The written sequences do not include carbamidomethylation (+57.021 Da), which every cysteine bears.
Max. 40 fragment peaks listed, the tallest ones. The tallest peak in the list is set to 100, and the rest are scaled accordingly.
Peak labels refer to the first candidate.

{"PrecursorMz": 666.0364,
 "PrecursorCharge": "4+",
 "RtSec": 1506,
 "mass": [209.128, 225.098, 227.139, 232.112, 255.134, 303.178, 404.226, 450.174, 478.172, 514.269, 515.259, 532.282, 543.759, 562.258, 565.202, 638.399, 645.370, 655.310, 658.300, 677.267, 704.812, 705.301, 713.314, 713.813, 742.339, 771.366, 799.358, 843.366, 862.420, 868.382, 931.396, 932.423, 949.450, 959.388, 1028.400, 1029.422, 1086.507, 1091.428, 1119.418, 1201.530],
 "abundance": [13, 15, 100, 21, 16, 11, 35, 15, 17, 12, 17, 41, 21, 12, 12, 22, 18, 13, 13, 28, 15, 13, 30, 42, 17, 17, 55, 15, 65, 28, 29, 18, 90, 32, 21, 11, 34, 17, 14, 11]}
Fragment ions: 303.178 [y2+ +QR] | 404.226 [y3+ +T] | 532.282 [y4+ +Q] | 645.370 [y5+ +I] | 862.420 [y7+ +GC] | 949.450 [y8+ +S] | 1086.507 [y9+ +H] | 543.759 [y9++] | 1201.530 [y10+ +D] | 658.300 [y11++ +N] | 255.134 [b2+ +[+26.0157]-DL] | 655.310 [b5+ +ERD] | 742.339 [b6+ +S] | 799.358 [b7+ +G] | 959.388 [b8+ +C] | 1119.418 [b9+ +C] | 514.269 [y4-H2O+] | 515.259 [y4-NH3+] | 932.423 [y8-NH3+] | 713.314 [y12-H2O++] | 713.813 [y12-NH3++] | 843.366 [y14-NH3++] | 227.139 [a2+] | 771.366 [a7+] | 931.396 [a8+] | 1091.428 [a9+] | 225.098 [int HS]
Candidate: [+26.0157]-DLERDSGCCVQNDHSGCIQTQR, probability 90%
Modified residues: an acetaldehyde adduct on the N-terminus
Precursor mass error: +1.5 ppm
Intensity explained: 78%
Cleavages seen: 15 of 21
Precursor neutral mass: 2660.116 Da
Order taken from the database: D1-L2, E3-D5, V10-Q11, G16-C17, Q21-R22

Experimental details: The sample is from Homo sapiens. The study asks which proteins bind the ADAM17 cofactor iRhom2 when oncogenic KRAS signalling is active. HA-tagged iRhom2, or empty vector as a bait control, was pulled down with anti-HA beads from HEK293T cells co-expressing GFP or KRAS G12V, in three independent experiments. The sample: material: cells (anti-HA immunoprecipitate); genotype: HA-iRhom2 wild type; treatment: KRAS G12V expression; medium: DMEM high glucose with 10% FBS; extract: anti-HA pull-down, on-bead tryptic digest. The protein sample was treated with trypsin for digestion. How were the spectra acquired? On Q Exactive, using HCD.